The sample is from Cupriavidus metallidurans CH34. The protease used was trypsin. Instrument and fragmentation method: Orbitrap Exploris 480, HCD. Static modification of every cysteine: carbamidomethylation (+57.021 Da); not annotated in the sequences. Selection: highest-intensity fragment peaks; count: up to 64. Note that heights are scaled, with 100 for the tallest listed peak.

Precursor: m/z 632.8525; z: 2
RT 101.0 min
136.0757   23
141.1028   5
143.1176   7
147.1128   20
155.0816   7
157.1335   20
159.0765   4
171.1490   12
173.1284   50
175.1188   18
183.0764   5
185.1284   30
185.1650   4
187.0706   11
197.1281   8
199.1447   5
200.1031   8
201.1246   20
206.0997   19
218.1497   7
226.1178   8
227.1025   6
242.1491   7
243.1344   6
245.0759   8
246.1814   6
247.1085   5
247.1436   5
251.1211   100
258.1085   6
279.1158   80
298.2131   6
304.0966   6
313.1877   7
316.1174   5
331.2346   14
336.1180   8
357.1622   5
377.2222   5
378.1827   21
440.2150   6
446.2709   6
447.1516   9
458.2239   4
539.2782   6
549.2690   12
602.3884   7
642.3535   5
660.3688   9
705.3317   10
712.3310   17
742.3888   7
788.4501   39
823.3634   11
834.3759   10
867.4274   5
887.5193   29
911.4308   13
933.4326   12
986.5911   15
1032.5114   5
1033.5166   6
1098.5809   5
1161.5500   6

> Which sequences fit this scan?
{"MFVVGEASILAK": "99%"}

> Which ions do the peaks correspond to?
y1	147.1128
int. LA-CO	157.1335
int. AS	159.0765
int. VV-CO	171.1490
int. LA	185.1284
int. GE	187.0706
int. VV	199.1447
y2-NH3	201.1246
y2	218.1497
int. FV	247.1436
a2	251.1211
int. GEA	258.1085
b2	279.1158
int. ILA	298.2131
y3	331.2346
b3	378.1827
y6	602.3884
y8	788.4501
y9	887.5193
y10	986.5911

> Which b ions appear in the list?
b2 and b3.

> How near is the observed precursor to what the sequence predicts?
The theoretical value, m/z 632.8521, yields a relative error of +0.6 ppm.

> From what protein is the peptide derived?
Methionine aminopeptidase (map, Q1LNF9), residues 117 to 128.

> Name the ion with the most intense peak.
That's a2 at m/z 251.1211, in other words the first 2 residues (MF), charge 1+, minus CO.